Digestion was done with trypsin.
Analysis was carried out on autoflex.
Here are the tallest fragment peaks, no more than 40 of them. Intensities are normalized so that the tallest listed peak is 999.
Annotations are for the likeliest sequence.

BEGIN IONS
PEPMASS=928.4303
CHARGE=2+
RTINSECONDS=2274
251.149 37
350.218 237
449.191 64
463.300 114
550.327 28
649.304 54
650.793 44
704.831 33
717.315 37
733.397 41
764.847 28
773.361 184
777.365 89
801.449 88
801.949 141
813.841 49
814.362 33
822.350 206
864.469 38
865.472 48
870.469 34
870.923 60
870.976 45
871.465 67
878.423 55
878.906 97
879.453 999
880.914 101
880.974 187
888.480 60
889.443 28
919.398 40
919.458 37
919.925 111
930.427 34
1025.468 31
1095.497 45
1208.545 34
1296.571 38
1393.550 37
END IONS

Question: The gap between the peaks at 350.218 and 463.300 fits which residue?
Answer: The gap is 113.082, which matches leucine or isoleucine (L/I), residue mass 113.084.

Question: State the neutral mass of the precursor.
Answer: First m/z − 1.00728, then × 2: 1854.846 Da.

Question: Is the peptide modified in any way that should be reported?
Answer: Yes. Modification entry: phosphorylation on S7 and carbamidomethylation on C14.

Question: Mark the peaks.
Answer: y3 +NC[Carbamidomethyl]R 449.191, y5 +TV 649.304, y6 +Q 777.365, y8 +FT 1025.468, y11 +SNS[Phospho] 1393.550, y13 2+ +HL 822.350, b3 +IVH 350.218, b4 +L 463.300, b5 +S 550.327, y10-H3PO4 1208.545, y12-H3PO4 2+ 704.831, y13-H3PO4 2+ 773.361, y13-NH3 2+ 813.841, b7-H3PO4 733.397, int. HL 251.149

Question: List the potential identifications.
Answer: IVHLSNS[Phospho]FTQTVNC[Carbamidomethyl]R
How sure: probable

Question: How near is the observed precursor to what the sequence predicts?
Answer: Referenced to the computed m/z of 928.4297, the error is +0.7 ppm.

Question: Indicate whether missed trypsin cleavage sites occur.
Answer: No.

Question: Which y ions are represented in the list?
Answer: y3, y5, y6, y8, y11 and y13.